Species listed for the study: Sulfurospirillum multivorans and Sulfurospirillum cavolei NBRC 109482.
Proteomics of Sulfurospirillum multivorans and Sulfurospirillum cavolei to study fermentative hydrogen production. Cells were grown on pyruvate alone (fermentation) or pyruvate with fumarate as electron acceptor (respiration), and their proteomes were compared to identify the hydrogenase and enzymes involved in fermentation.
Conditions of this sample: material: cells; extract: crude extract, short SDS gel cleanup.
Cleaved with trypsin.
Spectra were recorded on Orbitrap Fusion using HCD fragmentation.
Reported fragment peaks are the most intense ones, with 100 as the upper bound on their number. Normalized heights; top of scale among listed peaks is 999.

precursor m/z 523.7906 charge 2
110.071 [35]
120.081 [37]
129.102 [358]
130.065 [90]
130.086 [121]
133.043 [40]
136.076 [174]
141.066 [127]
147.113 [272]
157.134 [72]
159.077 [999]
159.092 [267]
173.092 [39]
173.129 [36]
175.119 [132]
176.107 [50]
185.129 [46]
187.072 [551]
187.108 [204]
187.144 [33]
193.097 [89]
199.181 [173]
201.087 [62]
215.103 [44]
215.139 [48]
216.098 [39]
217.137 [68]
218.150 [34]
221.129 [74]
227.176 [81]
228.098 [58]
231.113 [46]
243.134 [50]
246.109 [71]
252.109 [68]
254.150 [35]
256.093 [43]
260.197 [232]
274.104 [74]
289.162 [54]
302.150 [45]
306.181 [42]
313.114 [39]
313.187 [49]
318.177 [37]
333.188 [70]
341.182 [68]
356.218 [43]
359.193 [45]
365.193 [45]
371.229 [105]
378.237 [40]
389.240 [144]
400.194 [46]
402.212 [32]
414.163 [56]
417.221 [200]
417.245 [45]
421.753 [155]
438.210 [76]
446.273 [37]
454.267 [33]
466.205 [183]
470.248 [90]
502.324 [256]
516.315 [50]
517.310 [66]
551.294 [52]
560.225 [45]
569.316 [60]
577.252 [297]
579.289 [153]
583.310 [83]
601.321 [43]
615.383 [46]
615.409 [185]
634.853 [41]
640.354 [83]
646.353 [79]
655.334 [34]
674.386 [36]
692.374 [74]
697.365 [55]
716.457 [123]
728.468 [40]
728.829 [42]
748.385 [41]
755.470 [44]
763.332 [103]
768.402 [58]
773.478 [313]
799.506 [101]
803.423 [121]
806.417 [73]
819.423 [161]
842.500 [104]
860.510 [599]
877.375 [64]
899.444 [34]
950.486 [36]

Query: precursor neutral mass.
It comes to 1045.567 Da, via (m/z − 1.00728) × 2.

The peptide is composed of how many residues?
Its length is 10 residues.

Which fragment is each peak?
{"y1 +K": 147.113, "y2 +L": 260.197, "y3 +E": 389.240, "y4 +I": 502.324, "y5 +I": 615.409, "y6 +T": 716.457, "y7 +G": 773.478, "y8 +S": 860.510, "b2 +DA": 187.072, "b3 +S": 274.104, "y1-H2O": 129.102, "y1-NH3": 130.086, "y3-H2O": 371.229, "y7-H2O": 755.470, "y7-H2O^2": 378.237, "y8-H2O": 842.500, "y8-H2O^2": 421.753, "b3-H2O": 256.093, "b4-H2O": 313.114, "b5-H2O": 414.163, "a2": 159.077, "a3": 246.109, "internal TI-CO": 187.144, "internal II-CO": 199.181, "internal TI": 215.139, "internal ASG": 216.098, "internal II": 227.176, "internal IE": 243.134, "internal IIE": 356.218, "internal SGTI": 359.193}

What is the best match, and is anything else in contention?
{"DASGTIIELK": "99%"}

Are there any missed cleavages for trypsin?
No.